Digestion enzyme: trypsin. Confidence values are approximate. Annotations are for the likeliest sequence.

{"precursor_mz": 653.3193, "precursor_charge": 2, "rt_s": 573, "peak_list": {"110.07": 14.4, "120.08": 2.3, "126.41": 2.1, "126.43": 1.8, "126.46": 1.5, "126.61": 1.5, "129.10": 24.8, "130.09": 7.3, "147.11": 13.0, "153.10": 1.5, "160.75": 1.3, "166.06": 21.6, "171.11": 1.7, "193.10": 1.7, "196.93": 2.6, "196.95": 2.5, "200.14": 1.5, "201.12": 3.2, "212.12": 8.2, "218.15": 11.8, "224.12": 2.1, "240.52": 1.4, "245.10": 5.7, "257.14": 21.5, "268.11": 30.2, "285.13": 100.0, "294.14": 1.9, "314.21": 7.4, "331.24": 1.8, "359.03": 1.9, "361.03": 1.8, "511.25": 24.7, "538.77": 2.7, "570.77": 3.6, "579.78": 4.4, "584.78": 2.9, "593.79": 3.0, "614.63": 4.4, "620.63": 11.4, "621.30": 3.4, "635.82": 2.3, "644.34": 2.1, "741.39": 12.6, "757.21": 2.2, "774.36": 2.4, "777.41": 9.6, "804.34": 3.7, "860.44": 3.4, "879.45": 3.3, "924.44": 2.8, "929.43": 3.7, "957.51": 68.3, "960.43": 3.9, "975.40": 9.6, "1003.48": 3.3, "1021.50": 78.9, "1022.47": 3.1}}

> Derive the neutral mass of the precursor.
Take the m/z, subtract 1.00728, multiply what remains by 2, and you get 1304.624 Da.

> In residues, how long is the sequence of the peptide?
Residue count: 12.

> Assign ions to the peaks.
147.11 is y1 | 218.15 is y2 | 331.24 is y3 | 777.41 is y8 | 924.44 is y9 | 1021.50 is y10 | 511.25 is y10²⁺ | 579.78 is y11²⁺ | 285.13 is b2 | 975.40 is b9 | 129.10 is y1-H2O | 130.09 is y1-NH3 | 200.14 is y2-H2O | 201.12 is y2-NH3 | 314.21 is y3-NH3 | 957.51 is y10-CH4SO | 1003.48 is y10-H2O | 570.77 is y11-H2O²⁺ | 257.14 is a2 | 245.10 is int(PM(ox)) | 110.07 is immonium H | 120.08 is immonium F

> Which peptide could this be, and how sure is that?
FHPM(ox)SSGTNLAK (confidence 99%)

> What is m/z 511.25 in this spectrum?
It is y10²⁺ at m/z 511.25: the last 10 residues (PMSSGTNLAK), charge 2+.

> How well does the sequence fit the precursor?
Calculation gives m/z 653.3164, hence an error of +4.4 ppm.

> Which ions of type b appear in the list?
b2 and b9.

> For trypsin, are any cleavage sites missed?
Missed cleavages: none.